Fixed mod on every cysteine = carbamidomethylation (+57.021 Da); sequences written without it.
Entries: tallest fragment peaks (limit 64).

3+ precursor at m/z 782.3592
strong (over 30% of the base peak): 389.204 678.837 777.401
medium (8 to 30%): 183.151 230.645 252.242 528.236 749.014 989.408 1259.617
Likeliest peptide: PLEGSSSEDSPPEGQAPPSHSPR (60%); or another sequence or form (40%)
Neutral mass: 2344.056 Da
Explained peaks: 183.151 = a2+; 389.204 = y7++; 678.837 = y13++; 777.401 = y7+; 989.408 = b10+; 1259.617 = y12+

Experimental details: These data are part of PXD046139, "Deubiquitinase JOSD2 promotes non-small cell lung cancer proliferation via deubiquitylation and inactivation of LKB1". Origin (species): Homo sapiens. Conditions of this sample: material: cell lysate affinity pull-down. The peptides come from proteins digested with trypsin. Acquisition: HCD on Q Exactive Plus.